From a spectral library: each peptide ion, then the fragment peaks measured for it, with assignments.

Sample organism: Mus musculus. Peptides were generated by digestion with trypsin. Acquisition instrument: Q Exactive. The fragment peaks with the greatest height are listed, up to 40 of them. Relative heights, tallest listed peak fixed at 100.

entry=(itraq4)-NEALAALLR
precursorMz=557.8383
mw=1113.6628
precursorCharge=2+
mz|Abund [%]|annotation
110.071|26.6|
136.076|14.5|
145.108|10.9|tag ion
158.092|8.2|y1-NH3
159.092|12.0|
175.119|48.4|y1
183.149|7.2|
199.108|11.7|
207.124|10.3|
227.103|18.1|
235.119|9.2|
256.166|6.4|int ALA
259.152|12.3|b1
271.176|9.2|y2-NH3
288.203|6.8|y2
291.215|8.1|
310.186|10.4|
322.187|6.6|
344.172|9.4|
361.199|7.0|
388.196|12.2|b2
388.232|40.5|
413.182|17.9|
459.233|21.1|b3
472.325|6.4|y4
523.300|40.5|
543.362|17.5|y5
551.295|54.5|
572.317|14.8|b4
643.354|20.8|b5
656.446|17.9|y6
660.362|27.3|
714.391|24.1|b6
727.483|28.2|y7
789.405|18.2|
856.526|27.1|y8
886.458|46.0|
953.544|8.8|
970.568|100.0|
983.542|6.7|
Conf.: almost certain, 99%

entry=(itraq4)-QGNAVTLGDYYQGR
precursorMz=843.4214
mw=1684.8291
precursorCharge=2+
mz|Abund [%]|annotation
136.076|15.1|Imm-Y
145.108|25.3|tag ion
158.092|5.9|y1-NH3
175.119|20.8|y1
207.138|7.3|
253.129|8.0|
258.193|10.6|
273.166|14.0|b1
291.215|9.1|
326.146|5.4|
357.262|11.1|
388.267|6.9|
414.236|16.3|
444.233|12.9|b3
487.274|6.3|a4
504.329|6.2|
510.302|15.7|
511.288|5.7|
515.268|13.7|b4
544.322|8.0|
552.327|7.2|
570.336|9.2|
573.353|10.3|
574.297|21.4|
614.338|6.1|b5
641.376|8.4|
643.389|5.7|
669.370|6.7|
686.325|26.4|y5
687.382|100.0|
751.245|5.4|
752.402|7.6|
765.437|7.6|
782.470|5.3|
783.450|90.9|
784.432|8.8|
825.473|33.0|
826.457|20.1|
971.455|6.6|y8
1072.503|7.8|y9
Conf.: almost certain, 99%

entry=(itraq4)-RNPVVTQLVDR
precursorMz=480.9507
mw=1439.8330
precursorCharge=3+
mz|Abund [%]|annotation
110.071|62.4|
120.081|29.3|
136.076|35.7|
144.106|13.3|
145.108|35.5|tag ion
156.077|9.8|
158.092|17.9|y1-NH3
163.118|20.4|
175.119|100.0|y1
207.138|18.2|
246.156|11.9|
256.656|18.1|b3²⁺
288.203|12.5|
291.214|61.4|
292.194|71.2|
306.190|24.1|b4²⁺
357.198|13.1|y6-H2O²⁺
385.256|21.3|
389.214|13.1|y3
454.279|11.0|
462.343|25.6|
471.304|20.5|
498.231|12.9|
501.316|9.9|
502.297|14.0|y4
505.255|13.5|
513.316|11.5|
584.391|13.8|
585.263|25.2|
604.323|12.3|
611.373|11.6|b4
613.331|10.5|y5-NH3
630.357|9.9|y5
698.344|10.0|
728.335|12.3|
731.405|23.0|y6
815.368|48.1|
815.456|11.1|
817.443|15.9|
830.476|9.8|y7
Conf.: almost certain, 99%

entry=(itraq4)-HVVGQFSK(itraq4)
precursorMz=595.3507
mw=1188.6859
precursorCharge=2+
mz|Abund [%]|annotation
104.111|8.8|
110.071|17.2|Imm-H
145.109|60.8|tag ion
175.119|12.8|
179.064|48.2|
181.069|15.4|
182.072|18.4|
186.087|10.7|int GQ
209.140|19.7|
228.183|10.1|
237.135|21.5|
254.173|11.8|a1
282.168|55.0|b1
285.155|10.7|int VGQ
291.215|70.3|y1
292.178|6.2|
304.190|38.0|
318.192|13.4|
336.203|8.0|
353.242|7.0|a2
360.236|6.0|y2-H2O
378.247|80.9|y2
381.236|36.7|b2
480.305|12.5|b3
521.283|10.6|
525.315|68.0|y3
635.364|7.7|y4-H2O
636.347|19.3|y4-NH3
640.358|6.2|
653.374|12.8|y4
665.388|8.9|b5
668.351|8.7|
693.370|8.2|y5-NH3
710.396|99.5|y5
791.453|7.2|y6-H2O
792.440|8.5|y6-NH3
809.464|100.0|y6
908.533|48.5|y7
1028.570|7.0|
1045.591|79.5|
Conf.: almost certain, 99%

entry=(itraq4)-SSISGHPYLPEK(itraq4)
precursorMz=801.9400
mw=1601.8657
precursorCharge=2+
mz|Abund [%]|annotation
110.071|9.8|Imm-H
136.075|5.0|Imm-Y
145.109|20.6|tag ion
175.119|21.1|
204.146|7.4|a1
232.141|19.5|b1
233.128|6.0|int PY-CO
258.108|8.9|
261.123|13.4|int PY
291.214|49.4|y1
319.173|17.9|b2
331.209|10.0|
353.181|5.6|
362.252|10.0|
402.247|11.2|y2-H2O
404.262|15.3|a3
414.246|5.4|b3-H2O
420.256|10.2|y2
430.278|5.5|
432.257|16.6|b3
443.272|5.4|
486.304|5.1|
501.278|8.7|b4-H2O
516.311|6.4|
517.310|100.0|y3
519.289|7.7|b4
558.301|13.7|b5-H2O
576.310|23.2|b5
589.283|5.7|
630.394|19.2|y4
672.425|7.4|
685.376|30.2|a6
713.371|21.0|b6
744.346|10.4|
783.455|10.0|
890.511|21.0|y6
945.488|6.0|
1043.510|7.5|
1271.618|5.4|
1457.710|6.2|
Conf.: almost certain, 99%